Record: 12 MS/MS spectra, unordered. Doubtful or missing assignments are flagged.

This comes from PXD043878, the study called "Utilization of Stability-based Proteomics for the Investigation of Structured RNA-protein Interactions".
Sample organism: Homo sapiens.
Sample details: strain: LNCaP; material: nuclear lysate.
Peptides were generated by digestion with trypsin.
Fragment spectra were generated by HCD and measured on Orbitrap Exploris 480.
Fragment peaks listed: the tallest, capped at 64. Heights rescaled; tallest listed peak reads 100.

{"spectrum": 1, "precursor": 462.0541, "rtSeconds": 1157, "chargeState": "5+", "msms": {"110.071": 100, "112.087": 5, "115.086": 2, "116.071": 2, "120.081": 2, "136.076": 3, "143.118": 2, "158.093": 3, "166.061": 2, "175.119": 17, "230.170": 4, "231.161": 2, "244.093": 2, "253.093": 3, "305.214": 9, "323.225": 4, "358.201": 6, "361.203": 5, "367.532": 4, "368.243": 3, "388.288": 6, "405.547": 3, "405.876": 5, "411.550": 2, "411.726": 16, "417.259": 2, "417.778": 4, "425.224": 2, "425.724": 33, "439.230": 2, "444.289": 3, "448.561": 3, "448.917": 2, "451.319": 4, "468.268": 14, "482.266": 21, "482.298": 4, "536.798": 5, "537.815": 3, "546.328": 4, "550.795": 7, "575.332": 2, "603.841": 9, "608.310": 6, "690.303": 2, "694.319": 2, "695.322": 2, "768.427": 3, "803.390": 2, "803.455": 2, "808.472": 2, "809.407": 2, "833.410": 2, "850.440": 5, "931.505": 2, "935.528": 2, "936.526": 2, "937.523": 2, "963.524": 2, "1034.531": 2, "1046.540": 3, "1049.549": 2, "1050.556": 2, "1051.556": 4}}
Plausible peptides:
1. (+304.21)-RMEELHN(+0.98)QEVQK(+304.21)R, firm, 99%
Annotated peaks:
m/z 175.119: y1
m/z 368.243: y3++
m/z 417.778: y4++
m/z 482.298: y5++
m/z 546.328: y6++
m/z 603.841: y7++
m/z 231.161: b1++
m/z 361.203: b3++
m/z 850.440: b4
m/z 425.724: b4++
m/z 963.524: b5
m/z 482.266: b5++
m/z 550.795: b6++
m/z 367.532: b6+++
m/z 608.310: b7++
m/z 405.876: b7+++
m/z 448.561: b8+++
m/z 158.093: y1-NH3
m/z 537.815: y6-NH3++
m/z 575.332: b2-NH3
m/z 833.410: b4-NH3
m/z 935.528: a5
m/z 244.093: internal N(+0.98)Q
m/z 253.093: internal HN(+0.98)
m/z 110.071: imm H
m/z 112.087: imm R-NH3
m/z 305.214: tag ion

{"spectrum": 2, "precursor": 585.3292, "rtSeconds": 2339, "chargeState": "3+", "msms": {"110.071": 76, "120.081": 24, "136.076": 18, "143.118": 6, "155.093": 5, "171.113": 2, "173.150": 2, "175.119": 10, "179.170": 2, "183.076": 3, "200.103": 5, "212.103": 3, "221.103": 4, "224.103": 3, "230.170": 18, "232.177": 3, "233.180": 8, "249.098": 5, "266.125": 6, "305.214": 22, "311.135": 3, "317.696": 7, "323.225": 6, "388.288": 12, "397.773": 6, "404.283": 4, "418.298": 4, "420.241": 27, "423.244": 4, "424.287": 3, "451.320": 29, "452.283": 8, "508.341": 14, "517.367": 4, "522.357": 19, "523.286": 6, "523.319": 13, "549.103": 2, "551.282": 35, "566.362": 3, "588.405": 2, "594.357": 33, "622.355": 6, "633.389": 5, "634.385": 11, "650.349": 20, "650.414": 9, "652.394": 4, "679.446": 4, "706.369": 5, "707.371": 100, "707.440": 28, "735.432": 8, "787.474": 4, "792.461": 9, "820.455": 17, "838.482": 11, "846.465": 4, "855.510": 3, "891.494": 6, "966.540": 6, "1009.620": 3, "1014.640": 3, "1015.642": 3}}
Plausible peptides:
1. (+304.21)-DMVGIAQT(-18.01)GSGK(+304.21), fair, 80%
2. (+304.21)-DMVGIAQTGS(-18.01)GK(+304.21), speculative, 10%
These differ only in where the modification sits.
Annotated peaks (first sequence):
m/z 451.320: y1
m/z 508.341: y2
m/z 652.394: y4
m/z 735.432: y5
m/z 420.241: b1
m/z 551.282: b2
m/z 650.349: b3
m/z 707.371: b4
m/z 820.455: b5
m/z 891.494: b6
m/z 634.385: y4-H2O
m/z 317.696: y4-H2O++
m/z 846.465: y6-NH3
m/z 423.244: y6-H2O++
m/z 523.286: a2
m/z 622.355: a3
m/z 792.461: a5
m/z 143.118: internal GI-CO
m/z 171.113: internal GI
m/z 200.103: internal AQ
m/z 212.103: internal QT(-18.01)
m/z 305.214: tag ion

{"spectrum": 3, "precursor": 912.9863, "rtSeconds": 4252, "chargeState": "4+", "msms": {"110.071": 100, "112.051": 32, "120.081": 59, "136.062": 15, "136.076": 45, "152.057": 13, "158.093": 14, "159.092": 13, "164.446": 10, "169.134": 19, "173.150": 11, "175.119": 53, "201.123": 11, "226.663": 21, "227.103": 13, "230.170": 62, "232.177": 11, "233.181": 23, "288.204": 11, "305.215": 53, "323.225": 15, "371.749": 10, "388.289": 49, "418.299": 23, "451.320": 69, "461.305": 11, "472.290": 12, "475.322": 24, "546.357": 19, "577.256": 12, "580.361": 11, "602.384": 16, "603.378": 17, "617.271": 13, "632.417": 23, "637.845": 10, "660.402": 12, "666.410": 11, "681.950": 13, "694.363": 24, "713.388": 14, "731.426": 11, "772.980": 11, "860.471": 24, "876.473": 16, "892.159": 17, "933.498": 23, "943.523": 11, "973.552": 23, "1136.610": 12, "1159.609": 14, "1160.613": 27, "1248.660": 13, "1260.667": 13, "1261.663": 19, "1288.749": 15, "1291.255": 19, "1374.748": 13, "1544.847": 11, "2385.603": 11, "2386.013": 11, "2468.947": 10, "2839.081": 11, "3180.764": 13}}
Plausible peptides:
1. (+304.21)-AVANESGLNFISVK(+304.21)GPELLNM(+15.99)YVGESER selected as M+1, fair, 80%
2. (+304.21)-AVANESGLNFISVK(+304.21)GPELLN(+0.98)M(+15.99)YVGESER, speculative, 5%
Either deamidation, or the instrument picked a heavier isotope.
Annotated peaks (first sequence):
m/z 175.119: y1
m/z 577.256: y5
m/z 475.322: b2
m/z 546.357: b3
m/z 660.402: b4
m/z 876.473: b6
m/z 933.498: b7
m/z 1160.613: b9
m/z 158.093: y1-NH3
m/z 120.081: imm F
m/z 136.076: imm Y
m/z 305.215: tag ion

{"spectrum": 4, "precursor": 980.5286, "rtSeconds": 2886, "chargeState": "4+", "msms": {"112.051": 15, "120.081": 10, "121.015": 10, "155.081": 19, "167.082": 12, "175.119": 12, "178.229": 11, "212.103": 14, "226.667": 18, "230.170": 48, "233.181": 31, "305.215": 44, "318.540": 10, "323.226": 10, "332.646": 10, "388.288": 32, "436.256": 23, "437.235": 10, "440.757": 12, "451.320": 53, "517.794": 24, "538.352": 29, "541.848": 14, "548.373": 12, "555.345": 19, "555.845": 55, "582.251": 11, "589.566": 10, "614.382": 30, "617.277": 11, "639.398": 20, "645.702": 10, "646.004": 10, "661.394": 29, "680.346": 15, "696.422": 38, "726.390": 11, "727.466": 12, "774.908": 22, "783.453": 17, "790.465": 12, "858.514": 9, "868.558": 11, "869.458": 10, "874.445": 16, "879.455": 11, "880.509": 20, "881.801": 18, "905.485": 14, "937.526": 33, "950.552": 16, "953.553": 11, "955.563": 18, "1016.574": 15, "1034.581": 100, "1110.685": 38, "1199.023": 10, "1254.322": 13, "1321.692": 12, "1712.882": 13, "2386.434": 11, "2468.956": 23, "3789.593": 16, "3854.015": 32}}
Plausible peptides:
1. (+304.21)-MK(+304.21)LEPNLGEDDEDK(+304.21)DLEPGPSGTSK(+304.21) selected as M+1, firm, 99%
Annotated peaks:
m/z 451.320: y1
m/z 538.352: y2
m/z 639.398: y3
m/z 696.422: y4
m/z 783.453: y5
m/z 880.509: y6
m/z 440.757: y6++
m/z 937.526: y7
m/z 1034.581: y8
m/z 517.794: y8++
m/z 436.256: b1
m/z 868.558: b2
m/z 1110.685: b4
m/z 555.845: b4++
m/z 661.394: b6++
m/z 1321.692: b15++
m/z 1016.574: y8-H2O
m/z 155.081: internal PG
m/z 212.103: internal PN
m/z 790.465: internal K(+304.21)DLE
m/z 305.215: tag ion

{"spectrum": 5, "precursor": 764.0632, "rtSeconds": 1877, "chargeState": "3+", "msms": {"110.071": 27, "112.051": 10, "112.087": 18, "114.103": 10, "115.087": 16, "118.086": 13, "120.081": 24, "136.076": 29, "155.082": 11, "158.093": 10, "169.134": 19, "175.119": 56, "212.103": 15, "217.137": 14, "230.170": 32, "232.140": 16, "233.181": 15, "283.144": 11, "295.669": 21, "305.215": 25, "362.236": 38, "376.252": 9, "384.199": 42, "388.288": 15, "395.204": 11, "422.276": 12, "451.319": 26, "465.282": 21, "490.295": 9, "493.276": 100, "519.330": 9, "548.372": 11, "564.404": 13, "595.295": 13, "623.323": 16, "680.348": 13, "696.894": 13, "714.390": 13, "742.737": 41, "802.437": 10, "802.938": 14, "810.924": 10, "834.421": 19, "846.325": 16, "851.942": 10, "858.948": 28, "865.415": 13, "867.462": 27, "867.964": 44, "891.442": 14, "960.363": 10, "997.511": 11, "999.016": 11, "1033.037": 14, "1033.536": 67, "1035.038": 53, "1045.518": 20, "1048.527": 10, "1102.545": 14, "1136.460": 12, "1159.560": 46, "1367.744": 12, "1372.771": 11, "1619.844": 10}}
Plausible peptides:
1. (+304.21)-GMPPPLR(+14.02)GGPGGPGGPGGPM(+15.99)GR, speculative, 30%
2. something unlisted, fair, 70%
Annotated peaks:
m/z 175.119: y1
m/z 232.140: y2
m/z 362.236: b1
m/z 493.276: b2
m/z 696.894: b12++
m/z 802.437: b15++
m/z 158.093: y1-NH3
m/z 623.323: y7-CH4SO
m/z 680.348: y8-CH4SO
m/z 834.421: y10-CH4SO
m/z 891.442: y11-CH4SO
m/z 1045.518: y13-CH4SO
m/z 1102.545: y14-CH4SO
m/z 1159.560: y15-CH4SO
m/z 465.282: a2
m/z 742.737: precursor-CH4SO+++
m/z 112.087: imm R-NH3
m/z 305.215: tag ion
m/z 802.938: b15++ isotope

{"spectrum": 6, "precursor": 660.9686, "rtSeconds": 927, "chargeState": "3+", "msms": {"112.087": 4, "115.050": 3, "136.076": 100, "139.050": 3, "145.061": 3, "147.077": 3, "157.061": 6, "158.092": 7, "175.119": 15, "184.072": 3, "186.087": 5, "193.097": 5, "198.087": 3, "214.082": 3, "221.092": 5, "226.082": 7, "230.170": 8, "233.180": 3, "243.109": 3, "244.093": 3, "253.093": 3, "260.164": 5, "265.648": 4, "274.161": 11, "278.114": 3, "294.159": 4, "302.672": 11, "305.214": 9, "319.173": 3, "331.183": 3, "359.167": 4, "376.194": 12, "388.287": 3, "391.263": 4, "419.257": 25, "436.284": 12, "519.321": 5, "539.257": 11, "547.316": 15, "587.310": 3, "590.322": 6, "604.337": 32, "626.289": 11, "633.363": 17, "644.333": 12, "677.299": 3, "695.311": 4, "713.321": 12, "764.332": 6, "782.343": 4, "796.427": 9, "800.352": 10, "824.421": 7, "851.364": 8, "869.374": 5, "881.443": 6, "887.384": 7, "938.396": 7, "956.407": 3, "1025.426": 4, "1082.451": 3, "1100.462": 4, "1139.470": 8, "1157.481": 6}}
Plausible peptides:
1. (+304.21)-NQGGYGGSSSS(-18.01)SSYGSGR, speculative, 25%
2. (+304.21)-NQGGYGGSSS(-18.01)SSSYGSGR, speculative, 25%
3. (+304.21)-NQGGYGGSS(-18.01)SSSSYGSGR, speculative, 25%
4. (+304.21)-NQGGYGGSSSSS(-18.01)SYGSGR, speculative, 15%
5. something unlisted, speculative, 10%
These differ only in where the modification sits.
Annotated peaks (first sequence):
m/z 175.119: y1
m/z 319.173: y3
m/z 376.194: y4
m/z 539.257: y5
m/z 626.289: y6
m/z 713.321: y7
m/z 782.343: y8
m/z 869.374: y9
m/z 956.407: y10
m/z 1100.462: y12
m/z 1157.481: y13
m/z 419.257: b1
m/z 547.316: b2
m/z 604.337: b3
m/z 824.421: b5
m/z 881.443: b6
m/z 158.092: y1-NH3
m/z 359.167: y4-NH3
m/z 695.311: y7-H2O
m/z 764.332: y8-H2O
m/z 851.364: y9-H2O
m/z 938.396: y10-H2O
m/z 1025.426: y11-H2O
m/z 1082.451: y12-H2O
m/z 1139.470: y13-H2O
m/z 587.310: b3-NH3
m/z 644.333: b4-NH3
m/z 391.263: a1
m/z 519.321: a2
m/z 796.427: a5
m/z 115.050: internal GG
m/z 139.050: internal SS(-18.01)-H2O
m/z 145.061: internal GS
m/z 157.061: internal SS(-18.01)
m/z 186.087: internal QG
m/z 193.097: internal GY-CO
m/z 221.092: internal GY
m/z 226.082: internal SSS(-18.01)-H2O
m/z 243.109: internal QGG
m/z 244.093: internal SSS(-18.01)
m/z 278.114: internal GGY
m/z 112.087: imm R-NH3
m/z 136.076: imm Y
m/z 305.214: tag ion

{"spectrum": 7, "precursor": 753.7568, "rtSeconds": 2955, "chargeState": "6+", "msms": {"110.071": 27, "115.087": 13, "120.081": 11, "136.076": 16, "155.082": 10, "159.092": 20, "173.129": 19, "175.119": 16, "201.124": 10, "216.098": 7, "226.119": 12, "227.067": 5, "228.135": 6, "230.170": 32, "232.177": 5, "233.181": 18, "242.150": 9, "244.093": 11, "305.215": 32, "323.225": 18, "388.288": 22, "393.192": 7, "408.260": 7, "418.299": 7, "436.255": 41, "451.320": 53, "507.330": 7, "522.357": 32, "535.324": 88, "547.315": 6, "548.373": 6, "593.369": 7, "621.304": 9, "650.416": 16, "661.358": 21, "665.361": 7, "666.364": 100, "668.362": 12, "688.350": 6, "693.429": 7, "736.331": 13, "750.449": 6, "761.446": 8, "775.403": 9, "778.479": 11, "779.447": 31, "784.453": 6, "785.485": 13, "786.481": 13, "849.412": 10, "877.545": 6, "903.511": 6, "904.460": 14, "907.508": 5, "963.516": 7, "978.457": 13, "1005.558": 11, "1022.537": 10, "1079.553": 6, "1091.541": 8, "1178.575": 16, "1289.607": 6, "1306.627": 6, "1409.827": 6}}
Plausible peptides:
1. (+304.21)-MVMIQDGPQNTGADK(+304.21)PLRITGDPYK(+304.21)VQQAK(+304.21) selected as M+1, fair, 65%
2. (+304.21)-MVMIQDGPQN(+0.98)TGADK(+304.21)PLRITGDPYK(+304.21)VQQAK(+304.21), speculative, 15%
3. something unlisted, speculative, 20%
Either deamidation, or the instrument picked a heavier isotope.
Annotated peaks (first sequence):
m/z 451.320: y1
m/z 522.357: y2
m/z 650.416: y3
m/z 778.479: y4
m/z 877.545: y5
m/z 785.485: y8++
m/z 436.255: b1
m/z 535.324: b2
m/z 666.364: b3
m/z 779.447: b4
m/z 907.508: b5
m/z 1022.537: b6
m/z 1079.553: b7
m/z 408.260: a1
m/z 507.330: a2
m/z 155.082: internal GP
m/z 216.098: internal NT
m/z 226.119: internal PQ
m/z 228.135: internal VQ
m/z 242.150: internal IQ
m/z 244.093: internal QD
m/z 693.429: internal PYK(+304.21)
m/z 136.076: imm Y
m/z 305.215: tag ion

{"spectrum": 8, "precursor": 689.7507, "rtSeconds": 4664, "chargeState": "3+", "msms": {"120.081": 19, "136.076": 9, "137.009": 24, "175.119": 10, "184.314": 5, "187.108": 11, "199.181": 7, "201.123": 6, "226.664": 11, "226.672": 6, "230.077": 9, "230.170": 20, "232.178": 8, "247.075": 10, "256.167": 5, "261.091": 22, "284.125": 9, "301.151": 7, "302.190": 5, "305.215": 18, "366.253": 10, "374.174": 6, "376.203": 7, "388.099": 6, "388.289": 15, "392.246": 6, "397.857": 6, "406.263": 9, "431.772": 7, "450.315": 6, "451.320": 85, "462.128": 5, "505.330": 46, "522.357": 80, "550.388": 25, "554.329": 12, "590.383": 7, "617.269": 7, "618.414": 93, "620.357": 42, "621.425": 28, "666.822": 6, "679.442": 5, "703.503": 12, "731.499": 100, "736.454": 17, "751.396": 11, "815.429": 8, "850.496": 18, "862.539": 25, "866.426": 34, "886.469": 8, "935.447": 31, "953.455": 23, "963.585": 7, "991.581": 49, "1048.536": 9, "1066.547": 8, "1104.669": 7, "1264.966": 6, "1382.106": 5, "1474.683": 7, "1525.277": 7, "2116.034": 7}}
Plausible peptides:
1. (+304.21)-TVLIMELINN(+0.98)VAK(+304.21), firm, 98%
Annotated peaks:
m/z 451.320: y1
m/z 522.357: y2
m/z 621.425: y3
m/z 736.454: y4
m/z 850.496: y5
m/z 963.585: y6
m/z 406.263: b1
m/z 505.330: b2
m/z 618.414: b3
m/z 731.499: b4
m/z 862.539: b5
m/z 991.581: b6
m/z 1104.669: b7
m/z 703.503: a4
m/z 230.077: internal NN(+0.98)
m/z 261.091: internal ME
m/z 374.174: internal IME
m/z 305.215: tag ion

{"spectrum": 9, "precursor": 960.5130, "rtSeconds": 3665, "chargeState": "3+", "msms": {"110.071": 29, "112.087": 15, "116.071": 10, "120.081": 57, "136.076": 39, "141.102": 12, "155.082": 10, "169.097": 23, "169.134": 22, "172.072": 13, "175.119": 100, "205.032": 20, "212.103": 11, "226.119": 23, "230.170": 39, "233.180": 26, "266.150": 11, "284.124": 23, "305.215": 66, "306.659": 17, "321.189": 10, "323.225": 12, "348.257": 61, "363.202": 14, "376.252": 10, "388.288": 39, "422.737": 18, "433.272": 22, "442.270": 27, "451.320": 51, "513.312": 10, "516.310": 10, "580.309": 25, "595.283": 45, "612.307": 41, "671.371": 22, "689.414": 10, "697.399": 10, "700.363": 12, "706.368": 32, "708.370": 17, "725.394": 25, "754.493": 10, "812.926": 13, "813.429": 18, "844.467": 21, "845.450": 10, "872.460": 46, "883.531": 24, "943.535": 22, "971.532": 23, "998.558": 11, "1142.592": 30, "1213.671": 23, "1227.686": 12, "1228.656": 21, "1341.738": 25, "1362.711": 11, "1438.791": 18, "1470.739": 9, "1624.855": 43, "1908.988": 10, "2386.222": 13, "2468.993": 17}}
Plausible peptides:
1. (+304.21)-C(+47.98)RLFVGNLPADITEDEFK(+304.21)R, good, 90%
Annotated peaks:
m/z 175.119: y1
m/z 754.493: y3
m/z 883.531: y4
m/z 442.270: y4++
m/z 998.558: y5
m/z 1228.656: y7
m/z 1341.738: y8
m/z 671.371: y8++
m/z 1624.855: y11
m/z 812.926: y11++
m/z 1908.988: y14
m/z 612.307: b2
m/z 306.659: b2++
m/z 725.394: b3
m/z 363.202: b3++
m/z 872.460: b4
m/z 971.532: b5
m/z 1142.592: b7
m/z 595.283: b2-NH3
m/z 708.370: b3-NH3
m/z 697.399: a3
m/z 844.467: a4
m/z 943.535: a5
m/z 141.102: internal PA-CO
m/z 169.097: internal PA
m/z 172.072: internal GN
m/z 284.124: internal PAD
m/z 112.087: imm R-NH3
m/z 120.081: imm F
m/z 305.215: tag ion
m/z 813.429: y11++ isotope

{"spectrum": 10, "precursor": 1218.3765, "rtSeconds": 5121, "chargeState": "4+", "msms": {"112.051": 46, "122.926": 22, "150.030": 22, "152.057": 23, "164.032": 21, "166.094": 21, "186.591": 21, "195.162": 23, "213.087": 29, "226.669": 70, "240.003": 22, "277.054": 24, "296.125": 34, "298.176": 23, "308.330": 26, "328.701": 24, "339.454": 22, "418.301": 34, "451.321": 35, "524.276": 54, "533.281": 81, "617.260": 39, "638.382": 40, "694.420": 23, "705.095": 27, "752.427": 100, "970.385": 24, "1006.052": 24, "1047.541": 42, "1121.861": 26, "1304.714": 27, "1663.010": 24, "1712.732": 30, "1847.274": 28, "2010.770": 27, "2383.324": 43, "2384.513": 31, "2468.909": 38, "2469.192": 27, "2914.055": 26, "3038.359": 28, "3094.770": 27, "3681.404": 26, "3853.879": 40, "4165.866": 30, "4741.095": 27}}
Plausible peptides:
1. (+304.21)-IGYNPDTVAFVPISGWNGDNMLEPSANM(+15.99)PWFK(+304.21)GWK(+304.21) selected as M+3, speculative, 25%
2. (+304.21)-IGYNPDTVAFVPISGWNGDNM(+15.99)LEPSANMPWFK(+304.21)GWK(+304.21) selected as M+3, speculative, 15%
3. (+304.21)-IGYNPDTVAFVPISGWN(+0.98)GDNM(+15.99)LEPSANMPWFK(+304.21)GWK(+304.21) selected as M+2, speculative, 10%
4. something unlisted, tentative, 50%
Annotated peaks (first sequence):
m/z 451.321: y1
m/z 694.420: y3
m/z 418.301: b1
m/z 638.382: b3
m/z 752.427: b4
m/z 1047.541: b7-H2O

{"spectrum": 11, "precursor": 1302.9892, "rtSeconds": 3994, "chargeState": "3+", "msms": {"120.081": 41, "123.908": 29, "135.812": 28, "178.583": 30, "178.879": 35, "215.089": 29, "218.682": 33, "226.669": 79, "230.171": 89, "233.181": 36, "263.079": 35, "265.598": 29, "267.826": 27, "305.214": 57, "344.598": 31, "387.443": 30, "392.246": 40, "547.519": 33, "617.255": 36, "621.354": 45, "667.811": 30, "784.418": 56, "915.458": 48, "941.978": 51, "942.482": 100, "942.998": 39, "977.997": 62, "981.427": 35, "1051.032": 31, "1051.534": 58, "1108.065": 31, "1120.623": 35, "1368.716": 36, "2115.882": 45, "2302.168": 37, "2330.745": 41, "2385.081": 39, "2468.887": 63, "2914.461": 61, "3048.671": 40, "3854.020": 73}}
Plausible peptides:
1. (+304.21)-STQYMK(+304.21)EYQDAFLFNELK(+304.21)GETM(+15.99)DTS selected as M+2, tentative, 55%
2. (+304.21)-STQYMK(+304.21)EYQ(+0.98)DAFLFNELK(+304.21)GETM(+15.99)DTS selected as M+1, speculative, 30%
3. something unlisted, speculative, 15%
Either deamidation, or the instrument picked a heavier isotope.
Annotated peaks (first sequence):
m/z 392.246: b1
m/z 621.354: b3
m/z 784.418: b4
m/z 915.458: b5
m/z 941.978: b10++
m/z 1051.032: b12++
m/z 120.081: imm F
m/z 305.214: tag ion
m/z 942.482: b10++ isotope
m/z 1051.534: b12++ isotope

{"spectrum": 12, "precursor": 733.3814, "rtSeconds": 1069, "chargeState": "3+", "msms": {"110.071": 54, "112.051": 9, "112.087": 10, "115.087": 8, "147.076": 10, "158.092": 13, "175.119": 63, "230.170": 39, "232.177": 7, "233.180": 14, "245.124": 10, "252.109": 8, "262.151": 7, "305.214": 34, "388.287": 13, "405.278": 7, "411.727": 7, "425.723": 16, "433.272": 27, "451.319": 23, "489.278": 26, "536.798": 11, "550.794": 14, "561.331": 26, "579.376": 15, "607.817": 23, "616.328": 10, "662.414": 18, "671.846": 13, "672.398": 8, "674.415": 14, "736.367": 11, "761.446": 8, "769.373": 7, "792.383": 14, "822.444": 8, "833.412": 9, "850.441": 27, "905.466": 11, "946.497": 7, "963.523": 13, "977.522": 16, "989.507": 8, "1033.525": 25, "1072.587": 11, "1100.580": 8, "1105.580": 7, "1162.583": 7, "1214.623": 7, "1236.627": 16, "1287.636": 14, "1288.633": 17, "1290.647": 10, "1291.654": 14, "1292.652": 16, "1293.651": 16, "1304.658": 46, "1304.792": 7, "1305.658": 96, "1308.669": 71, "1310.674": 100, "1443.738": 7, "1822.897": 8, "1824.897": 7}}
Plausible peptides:
1. (+304.21)-RMEELHNQEM(+15.99)QK(+304.21) selected as M+1, firm, 99%
Annotated peaks:
m/z 451.319: y1
m/z 579.376: y2
m/z 850.441: b4
m/z 425.723: b4++
m/z 963.523: b5
m/z 1100.580: b6
m/z 550.794: b6++
m/z 1214.623: b7
m/z 607.817: b7++
m/z 671.846: b8++
m/z 736.367: b9++
m/z 662.414: y3-CH4SO
m/z 833.412: b4-NH3
m/z 946.497: b5-NH3
m/z 822.444: a4
m/z 1072.587: a6
m/z 110.071: imm H
m/z 112.087: imm R-NH3
m/z 305.214: tag ion